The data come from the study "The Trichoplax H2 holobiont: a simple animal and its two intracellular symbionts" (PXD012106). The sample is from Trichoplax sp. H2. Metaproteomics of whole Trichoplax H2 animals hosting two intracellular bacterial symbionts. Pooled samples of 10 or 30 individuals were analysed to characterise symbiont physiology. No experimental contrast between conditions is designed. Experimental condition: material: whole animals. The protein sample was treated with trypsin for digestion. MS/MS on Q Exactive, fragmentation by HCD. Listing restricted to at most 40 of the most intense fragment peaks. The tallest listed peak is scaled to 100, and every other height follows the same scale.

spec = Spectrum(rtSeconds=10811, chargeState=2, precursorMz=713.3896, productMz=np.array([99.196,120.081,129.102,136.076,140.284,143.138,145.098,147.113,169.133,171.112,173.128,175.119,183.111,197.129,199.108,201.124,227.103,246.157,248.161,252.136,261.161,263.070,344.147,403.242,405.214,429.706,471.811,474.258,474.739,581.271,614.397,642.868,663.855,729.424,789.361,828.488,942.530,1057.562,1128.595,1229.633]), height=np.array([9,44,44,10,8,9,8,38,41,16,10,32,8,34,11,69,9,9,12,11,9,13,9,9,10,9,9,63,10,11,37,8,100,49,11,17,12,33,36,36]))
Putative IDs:
#1 VPTADNVDAAIIAR [high]
Modified residues: none
Calculated mass: 1424.7623 Da
Bond coverage: 10 of 13
Protein: AAA+ ATPase domain-containing protein (TRIADDRAFT_31113, B3S8H3)
Ions assigned:
  169.133 a2
  171.112 internal PT-CO
  175.119 y1
  197.129 b2
  199.108 internal PT
  246.157 y2
  614.397 y6
  663.855 y13²⁺
  729.424 y7
  828.488 y8
  942.530 y9
  1057.562 y10
  1128.595 y11
  1229.633 y12